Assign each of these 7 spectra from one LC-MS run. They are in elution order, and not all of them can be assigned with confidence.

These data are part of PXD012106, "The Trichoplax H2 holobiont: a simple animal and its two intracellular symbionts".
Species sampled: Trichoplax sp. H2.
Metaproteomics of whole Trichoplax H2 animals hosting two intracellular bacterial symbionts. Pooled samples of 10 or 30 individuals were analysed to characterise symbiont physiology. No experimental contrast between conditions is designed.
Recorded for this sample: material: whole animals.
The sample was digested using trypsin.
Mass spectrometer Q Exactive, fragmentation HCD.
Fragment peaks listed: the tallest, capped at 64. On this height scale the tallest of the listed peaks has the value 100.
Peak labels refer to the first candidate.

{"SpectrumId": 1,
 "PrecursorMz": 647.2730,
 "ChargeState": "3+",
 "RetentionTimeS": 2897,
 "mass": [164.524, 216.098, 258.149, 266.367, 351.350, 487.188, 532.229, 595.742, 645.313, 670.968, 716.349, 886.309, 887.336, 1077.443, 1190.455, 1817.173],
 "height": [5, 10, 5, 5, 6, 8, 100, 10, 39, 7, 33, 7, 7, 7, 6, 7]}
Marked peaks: -
Assignment: no confident match
Observed mass: 1938.797 Da

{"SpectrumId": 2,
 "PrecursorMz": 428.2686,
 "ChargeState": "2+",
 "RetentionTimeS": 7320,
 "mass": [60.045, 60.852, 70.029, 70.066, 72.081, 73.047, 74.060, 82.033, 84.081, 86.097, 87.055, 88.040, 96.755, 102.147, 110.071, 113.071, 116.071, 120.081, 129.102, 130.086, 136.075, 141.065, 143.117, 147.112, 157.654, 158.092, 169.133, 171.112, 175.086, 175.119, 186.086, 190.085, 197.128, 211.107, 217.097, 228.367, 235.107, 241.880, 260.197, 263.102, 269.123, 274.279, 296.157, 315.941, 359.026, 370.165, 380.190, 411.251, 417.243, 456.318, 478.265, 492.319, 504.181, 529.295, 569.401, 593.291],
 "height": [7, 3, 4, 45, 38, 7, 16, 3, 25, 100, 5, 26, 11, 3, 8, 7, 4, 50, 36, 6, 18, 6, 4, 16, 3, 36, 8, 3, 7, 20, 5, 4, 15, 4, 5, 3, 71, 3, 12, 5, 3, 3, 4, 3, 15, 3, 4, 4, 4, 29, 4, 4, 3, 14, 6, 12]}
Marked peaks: [(147.112, "y1 +K"), (260.197, "y2 +I"), (456.318, "y4 +PV"), (569.401, "y5 +I"), (186.086, "b2 +NA"), (129.102, "y1-18"), (130.086, "y1-17"), (269.123, "b3-18"), (87.055, "a1"), (158.092, "a2"), (70.066, "P immonium"), (72.081, "V immonium"), (74.060, "T immonium"), (84.081, "K-17 immonium"), (86.097, "L/I immonium")]
Assignment: NATIPVIK (prob. 65%)
Observed mass: 854.523 Da

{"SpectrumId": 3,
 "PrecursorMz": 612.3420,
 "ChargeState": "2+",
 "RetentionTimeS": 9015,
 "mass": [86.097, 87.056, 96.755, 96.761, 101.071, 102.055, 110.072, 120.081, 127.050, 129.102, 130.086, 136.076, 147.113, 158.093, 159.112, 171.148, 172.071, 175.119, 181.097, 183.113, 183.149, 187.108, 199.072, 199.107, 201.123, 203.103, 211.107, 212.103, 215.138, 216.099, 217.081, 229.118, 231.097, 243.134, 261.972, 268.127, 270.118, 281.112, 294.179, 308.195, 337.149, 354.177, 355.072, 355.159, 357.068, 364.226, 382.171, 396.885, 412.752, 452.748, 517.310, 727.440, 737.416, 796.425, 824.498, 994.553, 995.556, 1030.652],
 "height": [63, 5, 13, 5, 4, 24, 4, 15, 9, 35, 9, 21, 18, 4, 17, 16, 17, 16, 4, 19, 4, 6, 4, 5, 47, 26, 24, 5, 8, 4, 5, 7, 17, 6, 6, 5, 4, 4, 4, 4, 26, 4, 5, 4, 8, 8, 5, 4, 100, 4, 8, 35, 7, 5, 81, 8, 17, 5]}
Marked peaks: [(175.119, "y1 +R"), (517.310, "y5"), (727.440, "y7 +PI"), (364.226, "y7^2"), (824.498, "y8 +P"), (412.752, "y8^2"), (995.556, "y10 +GN"), (229.118, "b2 +EV"), (158.093, "y1-17"), (211.107, "b2-18"), (268.127, "b3-18"), (382.171, "b4-18"), (102.055, "a1"), (201.123, "a2"), (172.071, "GN internal"), (212.103, "NP internal"), (215.138, "LT internal"), (308.195, "PPI internal"), (86.097, "L/I immonium"), (87.056, "N immonium")]
Assignment: EVGNPPIGLTAR (prob. 75%)
Observed mass: 1222.669 Da

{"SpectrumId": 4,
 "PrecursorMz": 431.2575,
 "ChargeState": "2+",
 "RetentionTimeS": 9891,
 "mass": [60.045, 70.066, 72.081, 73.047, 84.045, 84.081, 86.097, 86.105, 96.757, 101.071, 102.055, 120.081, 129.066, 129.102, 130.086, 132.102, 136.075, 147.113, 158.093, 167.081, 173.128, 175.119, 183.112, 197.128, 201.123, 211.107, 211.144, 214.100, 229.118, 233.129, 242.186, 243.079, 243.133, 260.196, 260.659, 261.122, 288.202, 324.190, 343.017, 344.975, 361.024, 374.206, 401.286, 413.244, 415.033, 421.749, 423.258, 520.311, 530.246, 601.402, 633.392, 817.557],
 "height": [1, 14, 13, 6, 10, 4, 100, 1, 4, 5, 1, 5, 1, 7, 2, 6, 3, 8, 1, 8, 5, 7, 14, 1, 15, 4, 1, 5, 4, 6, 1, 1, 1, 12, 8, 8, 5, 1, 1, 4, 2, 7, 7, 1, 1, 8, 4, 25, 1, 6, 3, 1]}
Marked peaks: [(147.113, "y1 +K"), (260.196, "y2 +L"), (423.258, "y3 +Y"), (520.311, "y4 +P"), (260.659, "y4^2"), (633.392, "y5 +L"), (229.118, "b2 +EV"), (129.102, "y1-18"), (130.086, "y1-17"), (242.186, "y2-18"), (211.107, "b2-18"), (324.190, "b3-18"), (102.055, "a1"), (201.123, "a2"), (211.144, "LP internal"), (233.129, "PY-28 internal"), (261.122, "PY internal"), (374.206, "LPY internal"), (70.066, "P immonium"), (72.081, "V immonium"), (84.045, "E-18 immonium"), (84.081, "K-17 immonium"), (86.097, "L/I immonium"), (136.075, "Y immonium")]
Assignment: EVLPYLK (prob. 85%)
Calculated monoisotopic mass: 860.5008 Da
Backbone bonds with an ion: 5 of 6
Observed mass: 860.500 Da
Order not shown by the fragments: E1-V2

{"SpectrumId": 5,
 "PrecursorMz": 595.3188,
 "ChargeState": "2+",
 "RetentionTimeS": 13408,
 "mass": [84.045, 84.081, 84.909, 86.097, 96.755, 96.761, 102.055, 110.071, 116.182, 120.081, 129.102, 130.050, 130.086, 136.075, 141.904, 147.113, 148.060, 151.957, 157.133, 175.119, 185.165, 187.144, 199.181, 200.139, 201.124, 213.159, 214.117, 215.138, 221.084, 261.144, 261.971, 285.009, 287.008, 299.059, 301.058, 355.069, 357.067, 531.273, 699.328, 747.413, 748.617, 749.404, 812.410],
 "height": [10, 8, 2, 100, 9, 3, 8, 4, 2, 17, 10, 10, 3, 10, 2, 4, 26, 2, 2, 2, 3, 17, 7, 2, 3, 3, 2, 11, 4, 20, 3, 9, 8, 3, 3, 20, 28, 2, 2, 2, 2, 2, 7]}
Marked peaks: [(148.060, "y1 +E"), (261.144, "y2 +I"), (215.138, "b2 +TL"), (130.050, "y1-18"), (699.328, "b8-18"), (812.410, "b9-18"), (187.144, "a2"), (185.165, "IV-28 internal"), (201.124, "SI internal"), (213.159, "IV internal"), (84.045, "E-18 immonium"), (86.097, "L/I immonium"), (102.055, "E immonium")]
Assignment: TLETAGGSIVIE (prob. 60%)
Observed mass: 1188.623 Da

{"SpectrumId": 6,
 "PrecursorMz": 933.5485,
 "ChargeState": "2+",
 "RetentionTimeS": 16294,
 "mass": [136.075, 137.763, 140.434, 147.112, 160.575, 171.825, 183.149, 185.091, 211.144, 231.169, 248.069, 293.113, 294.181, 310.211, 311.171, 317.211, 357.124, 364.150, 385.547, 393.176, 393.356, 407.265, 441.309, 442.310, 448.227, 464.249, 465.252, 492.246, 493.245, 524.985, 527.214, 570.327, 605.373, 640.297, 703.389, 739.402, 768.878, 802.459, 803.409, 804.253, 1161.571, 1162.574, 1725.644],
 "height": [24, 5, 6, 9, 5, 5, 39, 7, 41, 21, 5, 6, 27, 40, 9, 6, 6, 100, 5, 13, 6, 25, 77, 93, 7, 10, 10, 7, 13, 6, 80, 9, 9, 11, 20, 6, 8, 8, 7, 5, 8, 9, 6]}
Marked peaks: -
Assignment: no peptide assigned
Observed mass: 1865.082 Da

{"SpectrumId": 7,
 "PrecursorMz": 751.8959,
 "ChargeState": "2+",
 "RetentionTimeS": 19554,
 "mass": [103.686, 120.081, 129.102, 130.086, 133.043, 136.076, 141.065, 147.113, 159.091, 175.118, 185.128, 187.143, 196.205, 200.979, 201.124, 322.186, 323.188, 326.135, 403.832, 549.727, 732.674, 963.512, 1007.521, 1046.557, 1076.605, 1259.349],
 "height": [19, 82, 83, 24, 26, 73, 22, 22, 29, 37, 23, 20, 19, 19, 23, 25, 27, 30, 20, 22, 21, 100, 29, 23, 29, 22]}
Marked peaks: -
Assignment: unknown
Observed mass: 1501.777 Da